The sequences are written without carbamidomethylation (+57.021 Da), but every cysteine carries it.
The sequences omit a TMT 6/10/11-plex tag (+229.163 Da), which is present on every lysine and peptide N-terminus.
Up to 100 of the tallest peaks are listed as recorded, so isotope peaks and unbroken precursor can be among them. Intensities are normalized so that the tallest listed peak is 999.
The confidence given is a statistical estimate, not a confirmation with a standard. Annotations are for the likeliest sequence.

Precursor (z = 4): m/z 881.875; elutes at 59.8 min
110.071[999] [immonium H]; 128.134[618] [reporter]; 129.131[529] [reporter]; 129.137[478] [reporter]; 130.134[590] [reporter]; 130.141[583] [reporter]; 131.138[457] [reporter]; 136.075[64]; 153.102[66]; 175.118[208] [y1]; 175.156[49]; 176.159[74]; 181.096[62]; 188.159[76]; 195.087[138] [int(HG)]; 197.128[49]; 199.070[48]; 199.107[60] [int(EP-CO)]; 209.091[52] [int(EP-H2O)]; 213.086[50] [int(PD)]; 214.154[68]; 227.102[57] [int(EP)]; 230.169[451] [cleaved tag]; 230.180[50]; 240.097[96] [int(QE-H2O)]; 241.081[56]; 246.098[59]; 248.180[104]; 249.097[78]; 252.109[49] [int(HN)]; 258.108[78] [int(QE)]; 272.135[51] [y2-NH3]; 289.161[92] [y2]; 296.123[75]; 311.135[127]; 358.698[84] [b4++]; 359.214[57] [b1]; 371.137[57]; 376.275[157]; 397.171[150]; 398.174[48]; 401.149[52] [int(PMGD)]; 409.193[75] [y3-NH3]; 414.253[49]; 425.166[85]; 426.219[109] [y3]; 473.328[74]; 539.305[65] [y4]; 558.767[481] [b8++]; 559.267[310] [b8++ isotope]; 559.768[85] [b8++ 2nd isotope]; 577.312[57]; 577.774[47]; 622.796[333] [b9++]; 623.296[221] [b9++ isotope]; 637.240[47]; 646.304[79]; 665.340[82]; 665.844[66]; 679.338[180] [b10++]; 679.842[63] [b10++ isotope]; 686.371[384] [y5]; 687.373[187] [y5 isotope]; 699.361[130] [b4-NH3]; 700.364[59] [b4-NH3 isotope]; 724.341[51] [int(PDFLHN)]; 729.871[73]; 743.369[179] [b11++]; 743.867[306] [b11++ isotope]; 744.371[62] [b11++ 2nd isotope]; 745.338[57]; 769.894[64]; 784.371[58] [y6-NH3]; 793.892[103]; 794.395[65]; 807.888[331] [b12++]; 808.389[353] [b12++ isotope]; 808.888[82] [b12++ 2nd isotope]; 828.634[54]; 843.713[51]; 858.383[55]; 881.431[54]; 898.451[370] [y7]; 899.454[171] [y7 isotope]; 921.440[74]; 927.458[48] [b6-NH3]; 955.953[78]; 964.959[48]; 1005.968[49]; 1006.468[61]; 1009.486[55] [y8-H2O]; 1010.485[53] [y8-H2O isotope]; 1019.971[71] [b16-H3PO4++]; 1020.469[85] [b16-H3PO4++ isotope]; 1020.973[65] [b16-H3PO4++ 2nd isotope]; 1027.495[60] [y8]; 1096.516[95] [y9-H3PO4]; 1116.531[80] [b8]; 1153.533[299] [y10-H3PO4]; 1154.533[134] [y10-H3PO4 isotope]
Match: ENSRPMGDQIQEPES[Phospho]EHGS[Phospho]EPDFLHNR [confident, 99%]
Formula: C137[13C]4H217N42[15N]O57P2S
Theoretical neutral mass: 3523.4704 Da
Matched intensity: 79%
Bonds covered: 14 of 26
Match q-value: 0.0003
Protein match: Isoform 2 of Cohesin subunit SA-1 (STAG1, Q8WVM7-2)
Residues: 1124-1150
Taxon: Homo sapiens
Neutral mass: 3523.471 Da
Order taken from the database: N2-R4, P5-D8, P13-S19, P21-D22

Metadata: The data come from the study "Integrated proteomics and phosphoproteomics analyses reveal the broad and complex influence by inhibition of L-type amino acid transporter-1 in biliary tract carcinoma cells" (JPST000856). The sample was prepared from Homo sapiens. Proteins were subjected to digestion with trypsin. Instrument = Q Exactive.